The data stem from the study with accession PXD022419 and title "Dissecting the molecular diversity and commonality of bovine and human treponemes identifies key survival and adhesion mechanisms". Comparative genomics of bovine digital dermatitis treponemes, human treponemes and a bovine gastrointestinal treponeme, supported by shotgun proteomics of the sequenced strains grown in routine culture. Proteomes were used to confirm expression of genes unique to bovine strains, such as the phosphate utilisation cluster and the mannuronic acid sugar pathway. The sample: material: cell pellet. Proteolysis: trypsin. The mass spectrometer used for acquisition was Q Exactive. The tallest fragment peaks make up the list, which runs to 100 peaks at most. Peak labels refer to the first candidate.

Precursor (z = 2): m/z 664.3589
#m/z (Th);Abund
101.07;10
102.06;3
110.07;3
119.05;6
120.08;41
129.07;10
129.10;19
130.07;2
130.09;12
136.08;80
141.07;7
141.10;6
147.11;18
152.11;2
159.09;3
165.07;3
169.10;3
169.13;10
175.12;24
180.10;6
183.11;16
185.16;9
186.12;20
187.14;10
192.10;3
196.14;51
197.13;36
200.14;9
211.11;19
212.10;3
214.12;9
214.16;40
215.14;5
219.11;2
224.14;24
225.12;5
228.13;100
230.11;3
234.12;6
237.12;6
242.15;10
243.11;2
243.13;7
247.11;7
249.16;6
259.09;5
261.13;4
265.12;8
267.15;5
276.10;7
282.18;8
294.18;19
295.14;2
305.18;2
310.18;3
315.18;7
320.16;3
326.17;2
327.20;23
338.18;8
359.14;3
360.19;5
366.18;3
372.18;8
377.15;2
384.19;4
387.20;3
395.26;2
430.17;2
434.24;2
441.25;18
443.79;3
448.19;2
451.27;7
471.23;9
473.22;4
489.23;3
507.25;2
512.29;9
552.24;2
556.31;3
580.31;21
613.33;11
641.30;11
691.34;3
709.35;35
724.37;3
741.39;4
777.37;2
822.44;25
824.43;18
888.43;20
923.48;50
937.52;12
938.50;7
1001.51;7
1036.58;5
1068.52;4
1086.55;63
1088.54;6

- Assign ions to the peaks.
  101.07 is Imm-Q, 120.08 is Imm-F, 129.10 is y1-H2O, 130.09 is y1-NH3, 147.11 is y1, 200.14 is a2, 211.11 is b2-NH3, 228.13 is b2, 294.18 is y2, 310.18 is b3-NH3, 320.16 is internal TAF, 327.20 is b3, 359.14 is internal M(ox)QT-H2O, 360.19 is internal VIM(ox), 377.15 is internal M(ox)QT, 441.25 is y3, 448.19 is internal M(ox)QTA, 512.29 is y4, 613.33 is y5, 724.37 is y6-NH3, 741.39 is y6, 824.43 is y7-CH4SO, 888.43 is y7, 937.52 is y8-CH4SO, 1001.51 is y8, 1036.58 is y9-CH4SO

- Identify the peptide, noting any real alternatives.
    INVIM(ox)QTAFFK	0.99
Probable co-eluting peptide: QLYTLEEIYR, charge 2, m/z 664.35; its peaks: 175.12 is y1, 242.15 is b2, 338.18 is y2, 451.27 is y3, 580.31 is y4, 709.35 is y5, 822.44 is y6, 923.48 is y7, 1086.55 is y8